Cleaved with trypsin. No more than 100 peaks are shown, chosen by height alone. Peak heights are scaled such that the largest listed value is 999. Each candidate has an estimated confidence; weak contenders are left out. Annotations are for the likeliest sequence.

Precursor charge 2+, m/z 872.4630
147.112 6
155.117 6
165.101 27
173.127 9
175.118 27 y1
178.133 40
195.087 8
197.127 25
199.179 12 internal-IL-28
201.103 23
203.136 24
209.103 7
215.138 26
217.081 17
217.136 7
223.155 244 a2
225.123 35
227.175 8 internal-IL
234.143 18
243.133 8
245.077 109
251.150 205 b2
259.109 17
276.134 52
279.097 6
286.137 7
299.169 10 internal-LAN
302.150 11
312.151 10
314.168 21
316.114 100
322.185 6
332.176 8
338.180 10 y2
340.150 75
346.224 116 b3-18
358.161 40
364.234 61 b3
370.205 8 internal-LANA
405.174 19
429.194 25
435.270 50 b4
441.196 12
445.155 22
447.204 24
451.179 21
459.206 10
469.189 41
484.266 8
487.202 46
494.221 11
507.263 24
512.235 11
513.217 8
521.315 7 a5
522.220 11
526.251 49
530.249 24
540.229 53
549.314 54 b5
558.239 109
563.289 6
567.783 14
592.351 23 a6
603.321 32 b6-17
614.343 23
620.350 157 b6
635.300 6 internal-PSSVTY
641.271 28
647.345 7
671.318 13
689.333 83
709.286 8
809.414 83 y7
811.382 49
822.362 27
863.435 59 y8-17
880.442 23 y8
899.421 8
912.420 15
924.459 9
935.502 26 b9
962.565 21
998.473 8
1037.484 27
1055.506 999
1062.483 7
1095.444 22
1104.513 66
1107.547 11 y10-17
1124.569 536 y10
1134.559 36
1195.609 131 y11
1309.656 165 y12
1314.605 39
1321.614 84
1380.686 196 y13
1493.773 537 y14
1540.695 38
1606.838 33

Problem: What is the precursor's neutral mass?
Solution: 1742.911 Da, from (m/z − 1.00728) × 2.

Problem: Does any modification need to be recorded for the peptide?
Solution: No modifications to list.

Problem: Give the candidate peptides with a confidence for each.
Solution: HILANAPFAPSSVTYR (0.99)

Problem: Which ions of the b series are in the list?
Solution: b2, b3, b4, b5, b6 and b9.

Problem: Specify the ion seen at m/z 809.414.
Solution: At m/z 809.414: y7, corresponding to the last 7 residues (PSSVTYR), charge 1+.